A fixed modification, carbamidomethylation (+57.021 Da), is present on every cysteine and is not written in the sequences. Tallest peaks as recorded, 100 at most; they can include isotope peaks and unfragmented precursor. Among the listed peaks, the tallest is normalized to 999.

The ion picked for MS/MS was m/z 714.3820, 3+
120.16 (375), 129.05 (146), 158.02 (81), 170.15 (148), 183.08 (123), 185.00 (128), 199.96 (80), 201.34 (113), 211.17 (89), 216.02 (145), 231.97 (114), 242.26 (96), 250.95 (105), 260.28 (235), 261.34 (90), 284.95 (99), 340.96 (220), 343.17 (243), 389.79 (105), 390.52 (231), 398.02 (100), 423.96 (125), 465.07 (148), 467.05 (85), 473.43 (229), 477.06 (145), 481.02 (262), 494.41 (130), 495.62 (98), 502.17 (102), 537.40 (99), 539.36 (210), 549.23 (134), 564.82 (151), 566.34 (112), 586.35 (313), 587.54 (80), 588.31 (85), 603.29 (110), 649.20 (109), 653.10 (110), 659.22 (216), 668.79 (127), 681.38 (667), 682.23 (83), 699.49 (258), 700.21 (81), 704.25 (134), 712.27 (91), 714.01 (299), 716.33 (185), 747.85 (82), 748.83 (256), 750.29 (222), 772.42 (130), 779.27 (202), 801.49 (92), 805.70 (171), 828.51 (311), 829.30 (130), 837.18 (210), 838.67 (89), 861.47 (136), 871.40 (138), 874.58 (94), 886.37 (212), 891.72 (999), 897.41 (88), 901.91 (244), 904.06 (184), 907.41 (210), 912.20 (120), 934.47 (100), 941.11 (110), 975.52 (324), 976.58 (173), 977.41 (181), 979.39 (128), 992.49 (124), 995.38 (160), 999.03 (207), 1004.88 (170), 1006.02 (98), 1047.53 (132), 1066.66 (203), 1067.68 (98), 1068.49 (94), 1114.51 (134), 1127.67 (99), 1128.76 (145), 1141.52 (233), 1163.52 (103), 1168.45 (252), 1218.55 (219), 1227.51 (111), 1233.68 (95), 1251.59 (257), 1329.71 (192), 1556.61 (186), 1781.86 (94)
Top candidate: WPNPDAPISSTFELINVIK [secure, 99%]
Molecular formula: C100H153N23O29
Monoisotopic mass: 2140.1205 Da
Precursor error: +1.7 ppm
Share of listed intensity explained: 29%
Backbone bonds with an ion: 8 of 18
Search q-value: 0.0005
Protein: Receptor-type tyrosine-protein phosphatase gamma (PTPRG, P23470)
Location: 1319-1337
Taxon: Homo sapiens
Precursor neutral mass: 2140.124 Da
Order taken from the database: W1-A6, P7-S9, S10-T11, N16-V17, I18-K19
Assignments: 120.16 = Imm-F; 129.05 = y1-H2O; 242.26 = y2-H2O; 260.28 = y2; 473.43 = y4; 481.02 = b9-H2O^2; 586.35 = y5; 587.54 = y5 13C; 681.38 = b6; 682.23 = b6 13C; 699.49 = y6; 828.51 = y7; 891.72 = b8 or b16^2; 975.52 = y8; 976.58 = y8 13C; 1047.53 = b10-H2O; 1163.52 = y10

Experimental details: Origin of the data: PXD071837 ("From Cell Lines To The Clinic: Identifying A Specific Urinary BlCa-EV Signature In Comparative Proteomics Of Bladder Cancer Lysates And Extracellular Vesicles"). Source species: Homo sapiens. Peptides were produced with trypsin as the protease. The fragmentation method was HCD, and the measurements were made on Orbitrap Eclipse. The fragment scans are low resolution (about ±0.5 m/z).